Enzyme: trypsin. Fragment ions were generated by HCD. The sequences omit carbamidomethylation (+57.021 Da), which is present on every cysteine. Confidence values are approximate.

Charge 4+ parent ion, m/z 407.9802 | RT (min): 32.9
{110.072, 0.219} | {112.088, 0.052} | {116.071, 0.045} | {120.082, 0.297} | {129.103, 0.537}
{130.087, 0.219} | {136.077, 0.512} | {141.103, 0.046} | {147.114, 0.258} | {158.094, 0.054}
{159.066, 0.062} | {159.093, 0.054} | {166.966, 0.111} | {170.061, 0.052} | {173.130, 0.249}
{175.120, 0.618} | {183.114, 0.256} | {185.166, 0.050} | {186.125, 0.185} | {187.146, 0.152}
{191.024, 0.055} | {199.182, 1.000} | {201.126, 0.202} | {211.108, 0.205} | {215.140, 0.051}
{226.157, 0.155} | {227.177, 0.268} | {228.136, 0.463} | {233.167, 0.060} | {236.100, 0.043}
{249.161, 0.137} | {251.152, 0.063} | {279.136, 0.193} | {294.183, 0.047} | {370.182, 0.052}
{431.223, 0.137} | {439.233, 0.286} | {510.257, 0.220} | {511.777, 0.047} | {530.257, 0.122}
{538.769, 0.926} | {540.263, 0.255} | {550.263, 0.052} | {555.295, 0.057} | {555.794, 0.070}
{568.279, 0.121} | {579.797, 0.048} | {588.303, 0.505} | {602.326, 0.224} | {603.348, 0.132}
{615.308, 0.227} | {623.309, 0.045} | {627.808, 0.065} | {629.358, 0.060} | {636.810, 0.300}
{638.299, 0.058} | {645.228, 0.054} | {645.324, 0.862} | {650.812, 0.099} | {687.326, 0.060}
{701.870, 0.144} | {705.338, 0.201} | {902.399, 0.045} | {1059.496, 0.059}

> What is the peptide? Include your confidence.
IIINVGGTRHETYR, secure, 99%

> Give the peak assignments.
110.072 immonium H, 112.088 immonium R-NH3, 136.077 immonium Y, 158.094 y1-NH3, 175.120 y1, 199.182 a2, 227.177 b2, 228.136 int(IN), 431.223 y6++, 439.233 y3, 510.257 y8++, 530.257 y9-NH3++, 538.769 y9++, 550.263 y4-H2O, 568.279 y4, 588.303 y10++, 636.810 y11-NH3++, 645.324 y11++, 687.326 y5-H2O, 701.870 y12++, 705.338 y5, 1059.496 y9-NH3

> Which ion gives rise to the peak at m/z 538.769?
The m/z 538.769 peak is y9++, meaning the last 9 residues (GGTRHETYR), charge 2+.

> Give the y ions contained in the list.
y1, y3, y4, y5, y6, y8, y9, y10, y11 and y12.

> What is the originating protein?
Voltage-gated potassium channel KCNC4 (KCNC4, Q03721), residues 38 to 51.